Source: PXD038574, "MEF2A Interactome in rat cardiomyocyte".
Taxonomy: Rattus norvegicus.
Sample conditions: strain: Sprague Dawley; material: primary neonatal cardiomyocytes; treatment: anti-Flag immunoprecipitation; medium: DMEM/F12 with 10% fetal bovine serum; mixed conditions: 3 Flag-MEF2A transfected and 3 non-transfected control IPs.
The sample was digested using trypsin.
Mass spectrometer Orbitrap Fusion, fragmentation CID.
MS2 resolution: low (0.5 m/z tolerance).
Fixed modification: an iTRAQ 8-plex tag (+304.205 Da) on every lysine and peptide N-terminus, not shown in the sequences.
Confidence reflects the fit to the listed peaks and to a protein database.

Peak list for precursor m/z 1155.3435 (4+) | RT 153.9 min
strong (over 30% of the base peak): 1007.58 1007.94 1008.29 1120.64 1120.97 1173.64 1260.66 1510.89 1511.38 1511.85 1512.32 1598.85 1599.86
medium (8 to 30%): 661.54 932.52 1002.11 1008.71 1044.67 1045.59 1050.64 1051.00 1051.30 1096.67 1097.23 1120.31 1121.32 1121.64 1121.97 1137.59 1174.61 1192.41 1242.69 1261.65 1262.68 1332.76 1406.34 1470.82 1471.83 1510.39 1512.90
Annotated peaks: 661.54 (y3) | 932.52 (b5) | 1007.94 (y20^3+) | 1045.59 (b6) | 1050.64 (y21^3+) | 1096.67 (y13^2+) | 1120.64 (y23^3+) | 1173.64 (b7) | 1174.61 (b7 isotope) | 1192.41 (y25^3+) | 1242.69 (b8-18) | 1260.66 (b8) | 1261.65 (b8 isotope) | 1470.82 (b10) | 1471.83 (b10 isotope) | 1510.89 (y20^2+) | 1598.85 (b11) | 1599.86 (b11 isotope)
Proposed sequence: GYEDYLQSPLQPLM(+15.99)DNLESQTYEVFEKDPIK 90%
Elemental formula: C187[13C]21H321N46[15N]3O66S; Calculated mass: 4617.3605 Da; Matched intensity: 49%; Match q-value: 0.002; Precursor neutral mass: 4617.345 Da; Order taken from the database: G1-Y5, P9-L10, P12-E18, S19-D28, P29-K31